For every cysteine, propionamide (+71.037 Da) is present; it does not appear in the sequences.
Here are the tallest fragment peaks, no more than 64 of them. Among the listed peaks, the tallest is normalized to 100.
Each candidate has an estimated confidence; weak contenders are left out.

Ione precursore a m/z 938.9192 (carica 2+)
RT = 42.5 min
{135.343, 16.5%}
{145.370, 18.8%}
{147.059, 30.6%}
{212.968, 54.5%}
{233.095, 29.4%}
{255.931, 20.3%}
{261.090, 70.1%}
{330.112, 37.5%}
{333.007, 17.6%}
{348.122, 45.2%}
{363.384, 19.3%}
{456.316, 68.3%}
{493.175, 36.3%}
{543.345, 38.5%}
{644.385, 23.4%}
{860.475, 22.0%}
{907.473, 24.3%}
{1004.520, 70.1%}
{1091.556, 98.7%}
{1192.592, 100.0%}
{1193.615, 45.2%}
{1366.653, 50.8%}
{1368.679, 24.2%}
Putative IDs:
1. MESYCTSGSTDTSPVIK (confidence 99%)
Mods: only the fixed ones
Formula: C77H125N19O31S2
Theoretical neutral mass: 1875.8230 Da
Precursor error: +0.4 ppm
Share of listed intensity explained: 72%
Bonds covered: 10 of 16
Observed mass: 1875.824 Da
Residues the ladder does not order: M1-E2, G8-S9, T10-D11, P14-K17
Fragment ions: {"233.095": "a2+", "261.090": "b2+", "330.112": "b3-H2O+", "348.122": "b3+", "456.316": "y4+", "493.175": "b4-H2O+", "543.345": "y5+", "644.385": "y6+", "860.475": "y8+", "1004.520": "y10+", "1091.556": "y11+", "1192.592": "y12+", "1366.653": "y13+"}

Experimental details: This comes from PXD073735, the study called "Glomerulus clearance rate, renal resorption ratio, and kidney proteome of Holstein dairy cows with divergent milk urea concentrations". Sample from Bos taurus. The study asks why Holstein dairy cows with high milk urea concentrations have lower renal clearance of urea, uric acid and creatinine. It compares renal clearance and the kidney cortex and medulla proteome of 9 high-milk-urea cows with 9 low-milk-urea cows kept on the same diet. Conditions of this sample: strain: German Holstein; material: kidney cortex and medulla; medium: total mixed ration, 15% crude protein. Enzyme used for proteolysis: trypsin. Acquisition instrument: Q Exactive HF.